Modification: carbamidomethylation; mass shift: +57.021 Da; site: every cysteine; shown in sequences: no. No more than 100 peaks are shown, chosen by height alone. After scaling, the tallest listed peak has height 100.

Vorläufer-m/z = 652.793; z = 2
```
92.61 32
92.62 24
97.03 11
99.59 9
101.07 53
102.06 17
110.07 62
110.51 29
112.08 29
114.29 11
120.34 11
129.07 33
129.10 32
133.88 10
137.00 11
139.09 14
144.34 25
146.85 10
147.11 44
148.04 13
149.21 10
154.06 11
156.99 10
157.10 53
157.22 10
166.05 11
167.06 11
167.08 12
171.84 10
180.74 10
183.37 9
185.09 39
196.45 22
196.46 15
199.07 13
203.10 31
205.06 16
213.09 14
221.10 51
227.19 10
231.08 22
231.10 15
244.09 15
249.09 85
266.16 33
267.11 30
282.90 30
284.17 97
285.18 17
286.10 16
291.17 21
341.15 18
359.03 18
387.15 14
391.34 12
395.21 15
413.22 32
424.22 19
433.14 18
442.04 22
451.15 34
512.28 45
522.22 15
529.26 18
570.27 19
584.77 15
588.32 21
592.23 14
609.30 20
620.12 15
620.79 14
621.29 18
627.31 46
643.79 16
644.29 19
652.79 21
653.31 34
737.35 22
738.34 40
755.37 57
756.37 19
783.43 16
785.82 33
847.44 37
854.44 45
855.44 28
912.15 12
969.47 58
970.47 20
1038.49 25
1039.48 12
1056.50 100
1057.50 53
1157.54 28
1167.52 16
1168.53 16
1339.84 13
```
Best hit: M(ox)TSDVQDVEHK
Confidence: 0.99
Runners-up: -
PTMs: oxidation on M1
Formula: C52H85N15O22S
Theoretical neutral mass: 1303.5714 Da
Backbone bonds with an ion: 10 of 10
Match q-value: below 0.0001
Protein's organism: Sparus aurata
Measured neutral mass: 1303.571 Da
Peak assignments:
147.11: y(1) +K
284.17: y(2) +H
413.22: y(3) +E
512.28: y(4) +V
627.31: y(5) +D
755.37: y(6) +Q
854.44: y(7) +V
969.47: y(8) +D
1056.50: y(9) +S
1157.54: y(10) +T
249.09: b(2) +M(ox)T
451.15: b(4) +SD
129.10: y(1)-H2O
266.16: y(2)-H2O
395.21: y(3)-H2O
609.30: y(5)-H2O
737.35: y(6)-H2O
738.34: y(6)-NH3
1038.49: y(9)-H2O
1039.48: y(9)-NH3
570.27: y(10)-H2O²⁺
185.09: b(2)-CH4SO
231.08: b(2)-H2O
387.15: b(4)-CH4SO
433.14: b(4)-H2O
221.10: a(2)
620.79: parent-CH4SO²⁺
643.79: parent-H2O²⁺
652.79: parent²⁺
244.09: QD internal
267.11: EH internal
101.07: imm. Q
102.06: imm. E
110.07: imm. H
285.18: y(2) isotope
621.29: parent-CH4SO²⁺ isotope
644.29: parent-H2O²⁺ isotope
756.37: y(6) isotope
855.44: y(7) isotope
970.47: y(8) isotope
1057.50: y(9) isotope

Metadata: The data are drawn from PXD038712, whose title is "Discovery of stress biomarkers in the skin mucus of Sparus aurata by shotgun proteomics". The material is from Sparus aurata. Conditions of this sample: material: skin mucus; treatment: repeated net-handling. Proteins were digested with trypsin. These spectra were measured on Q Exactive.